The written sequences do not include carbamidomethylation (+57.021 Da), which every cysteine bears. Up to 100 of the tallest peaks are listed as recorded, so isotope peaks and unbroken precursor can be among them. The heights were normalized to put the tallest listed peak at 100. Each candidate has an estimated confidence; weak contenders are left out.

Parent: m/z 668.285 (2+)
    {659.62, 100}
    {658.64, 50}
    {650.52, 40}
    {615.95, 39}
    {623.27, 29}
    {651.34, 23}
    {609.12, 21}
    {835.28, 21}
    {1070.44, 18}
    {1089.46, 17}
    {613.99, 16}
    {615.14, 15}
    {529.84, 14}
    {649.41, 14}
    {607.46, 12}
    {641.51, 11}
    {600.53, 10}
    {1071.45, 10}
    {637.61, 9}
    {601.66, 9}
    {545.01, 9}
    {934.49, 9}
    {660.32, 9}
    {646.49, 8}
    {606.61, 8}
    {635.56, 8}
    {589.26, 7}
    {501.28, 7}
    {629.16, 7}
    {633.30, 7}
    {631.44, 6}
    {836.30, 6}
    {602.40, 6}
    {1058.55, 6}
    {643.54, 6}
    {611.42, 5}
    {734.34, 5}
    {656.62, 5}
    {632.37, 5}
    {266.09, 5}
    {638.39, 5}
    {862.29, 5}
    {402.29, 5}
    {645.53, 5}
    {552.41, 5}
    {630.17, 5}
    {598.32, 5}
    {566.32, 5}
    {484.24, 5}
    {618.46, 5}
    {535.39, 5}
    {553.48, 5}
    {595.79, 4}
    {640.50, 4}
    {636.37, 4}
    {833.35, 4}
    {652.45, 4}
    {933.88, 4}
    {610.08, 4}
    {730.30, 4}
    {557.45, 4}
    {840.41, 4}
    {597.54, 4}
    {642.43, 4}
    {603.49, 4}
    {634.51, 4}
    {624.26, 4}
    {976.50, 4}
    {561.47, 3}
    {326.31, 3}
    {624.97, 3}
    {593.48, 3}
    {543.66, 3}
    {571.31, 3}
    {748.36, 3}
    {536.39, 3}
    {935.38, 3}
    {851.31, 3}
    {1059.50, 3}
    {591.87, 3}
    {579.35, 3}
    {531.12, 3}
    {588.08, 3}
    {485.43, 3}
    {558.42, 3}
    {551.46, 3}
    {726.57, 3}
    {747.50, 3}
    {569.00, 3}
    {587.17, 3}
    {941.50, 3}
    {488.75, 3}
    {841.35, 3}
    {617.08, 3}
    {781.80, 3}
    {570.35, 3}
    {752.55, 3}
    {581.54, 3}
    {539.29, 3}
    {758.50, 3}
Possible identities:
1. VGNMVTTHTECS (99%)
PTMs: only the fixed ones
Molecular formula: C52H86N16O21S2
Theoretical neutral mass: 1334.5595 Da
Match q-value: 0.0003
Stretches of unproven order: V1-M4
Assigned peaks: 266.09 y2 | 402.29 b4 | 484.24 b5-NH3 | 501.28 b5 | 602.40 b6 | 615.95 b11++ | 633.30 y5 | 659.62 precursor-H2O++ | 734.34 y6 | 835.28 y7 | 836.30 y7 isotope | 840.41 b8 | 841.35 b8 isotope | 934.49 y8 | 935.38 y8 isotope | 941.50 b9 | 1070.44 b10 | 1071.45 b10 isotope

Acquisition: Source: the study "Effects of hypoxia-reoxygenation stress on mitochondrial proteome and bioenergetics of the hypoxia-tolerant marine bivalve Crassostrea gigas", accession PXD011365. Sample source (organism): Magallana gigas. Sample conditions: material: gill mitochondria; extract: phosphoprotein-enriched mitochondrial proteins. The peptides come from proteins digested with trypsin. MS2 resolution: low (0.5 m/z tolerance).